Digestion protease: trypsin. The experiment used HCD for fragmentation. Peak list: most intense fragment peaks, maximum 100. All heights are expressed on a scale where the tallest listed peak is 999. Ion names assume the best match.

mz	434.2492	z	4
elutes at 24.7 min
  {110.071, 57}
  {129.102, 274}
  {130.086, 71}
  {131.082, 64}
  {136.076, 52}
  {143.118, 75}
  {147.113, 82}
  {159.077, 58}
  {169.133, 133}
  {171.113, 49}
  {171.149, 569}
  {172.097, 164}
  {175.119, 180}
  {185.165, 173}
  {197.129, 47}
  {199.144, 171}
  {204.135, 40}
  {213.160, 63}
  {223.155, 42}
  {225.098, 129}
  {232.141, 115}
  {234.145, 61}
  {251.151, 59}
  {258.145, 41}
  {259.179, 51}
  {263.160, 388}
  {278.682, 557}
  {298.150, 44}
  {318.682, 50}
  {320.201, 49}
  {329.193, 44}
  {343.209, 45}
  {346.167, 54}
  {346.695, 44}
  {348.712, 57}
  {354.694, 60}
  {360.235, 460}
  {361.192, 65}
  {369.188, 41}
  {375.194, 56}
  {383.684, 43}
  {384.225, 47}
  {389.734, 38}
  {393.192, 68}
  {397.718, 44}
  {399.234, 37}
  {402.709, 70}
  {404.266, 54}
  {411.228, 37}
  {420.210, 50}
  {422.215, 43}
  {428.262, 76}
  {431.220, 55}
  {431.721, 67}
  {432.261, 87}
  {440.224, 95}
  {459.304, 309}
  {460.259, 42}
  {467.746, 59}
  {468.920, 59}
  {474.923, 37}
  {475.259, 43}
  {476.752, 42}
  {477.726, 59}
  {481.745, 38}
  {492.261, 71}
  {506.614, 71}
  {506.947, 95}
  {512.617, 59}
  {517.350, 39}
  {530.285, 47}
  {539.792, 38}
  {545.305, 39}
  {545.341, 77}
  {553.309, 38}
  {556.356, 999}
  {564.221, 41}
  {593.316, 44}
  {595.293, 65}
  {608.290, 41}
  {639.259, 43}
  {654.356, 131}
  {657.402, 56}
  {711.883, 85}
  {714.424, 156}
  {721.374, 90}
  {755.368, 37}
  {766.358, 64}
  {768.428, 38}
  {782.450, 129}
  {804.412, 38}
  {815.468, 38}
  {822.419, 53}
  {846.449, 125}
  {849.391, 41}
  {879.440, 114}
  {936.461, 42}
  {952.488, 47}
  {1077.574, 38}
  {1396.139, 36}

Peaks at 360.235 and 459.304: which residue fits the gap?
A residue mass of 99.068, that of valine (V), matches the observed gap of 99.069.

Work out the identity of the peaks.
y1 at 175.119, y2 at 232.141, y3 at 360.235, y4 at 459.304, y5 at 556.356, y5^2 at 278.682, y6 at 657.402, y7 at 714.424, y8 at 815.468, y14^2 at 711.883, y14^3 at 474.923, y15^2 at 768.428, y15^3 at 512.617, b2 at 199.144, b9^2 at 460.259, b11 at 1077.574, y3-NH3 at 343.209, y6-H2O^2 at 320.201, y7-H2O^2 at 348.712, y8-H2O^2 at 399.234, b11-H2O^2 at 530.285, a2 at 171.149, GT-CO internal at 131.082, GT internal at 159.077, PV-CO internal at 169.133, VL-CO internal at 185.165, PV internal at 197.129, VL internal at 213.160, LH-CO internal at 223.155, LH internal at 251.151, Imm-H at 110.071, y14^3 iso1 at 475.259

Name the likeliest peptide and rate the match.
VVLHRGEAGTGTPVKGR
ID confidence: confident